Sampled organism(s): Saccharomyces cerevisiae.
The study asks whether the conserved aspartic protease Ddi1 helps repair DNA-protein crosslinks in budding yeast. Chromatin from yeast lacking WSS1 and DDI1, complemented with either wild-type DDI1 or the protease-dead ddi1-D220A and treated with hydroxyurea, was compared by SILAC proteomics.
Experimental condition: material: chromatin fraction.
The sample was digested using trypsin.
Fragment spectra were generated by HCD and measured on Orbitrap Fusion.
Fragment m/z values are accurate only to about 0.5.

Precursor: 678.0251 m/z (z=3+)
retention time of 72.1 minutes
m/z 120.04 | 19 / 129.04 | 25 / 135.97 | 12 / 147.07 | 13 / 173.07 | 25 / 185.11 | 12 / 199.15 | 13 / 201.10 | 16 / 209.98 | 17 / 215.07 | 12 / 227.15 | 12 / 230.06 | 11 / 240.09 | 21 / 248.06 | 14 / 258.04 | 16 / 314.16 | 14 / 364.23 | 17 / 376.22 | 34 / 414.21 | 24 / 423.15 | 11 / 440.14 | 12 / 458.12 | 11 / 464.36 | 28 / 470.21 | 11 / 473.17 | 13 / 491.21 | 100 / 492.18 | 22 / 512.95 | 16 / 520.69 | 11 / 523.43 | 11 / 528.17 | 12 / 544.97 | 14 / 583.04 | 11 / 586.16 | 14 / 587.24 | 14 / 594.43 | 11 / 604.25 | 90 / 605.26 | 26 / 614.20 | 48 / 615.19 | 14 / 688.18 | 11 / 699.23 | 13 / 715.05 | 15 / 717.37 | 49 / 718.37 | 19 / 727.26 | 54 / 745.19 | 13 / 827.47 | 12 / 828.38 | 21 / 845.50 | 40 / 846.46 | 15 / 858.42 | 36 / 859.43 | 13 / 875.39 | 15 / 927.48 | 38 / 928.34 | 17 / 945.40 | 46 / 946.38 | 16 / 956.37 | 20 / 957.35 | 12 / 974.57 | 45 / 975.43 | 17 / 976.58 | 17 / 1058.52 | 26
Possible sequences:
#1 KEENILMSIEQLLN[+0.9840]GATK (near certain, 99%)
Mass error: -1.1 ppm; Backbone bonds with an ion: 13 of 17; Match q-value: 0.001; Source protein: Nucleoporin NIC96 (NIC96, P34077); Protein positions: 117-134; Taxon: Saccharomyces cerevisiae; Observed mass: 2031.053 Da
Annotation:
129.04: y1-H2O
147.07: y1
230.06: a2 or y2-H2O
240.09: b2-H2O
248.06: y2
258.04: b2
364.23: b6 2+
376.22: y4
491.21: y5
492.18: y5 M+1
594.43: b10 2+
604.25: y6
605.26: y6 M+1
614.20: b5
615.19: b5 M+1
715.05: b12 2+
717.37: y7
718.37: y7 M+1
727.26: b6
827.47: y8-H2O
828.38: y8-NH3
845.50: y8
846.46: y8 M+1
858.42: b7
859.43: b7 M+1
927.48: b8-H2O
928.34: b8-H2O M+1
945.40: b8
946.38: b8 M+1
974.57: y9
975.43: y9 M+1
1058.52: b9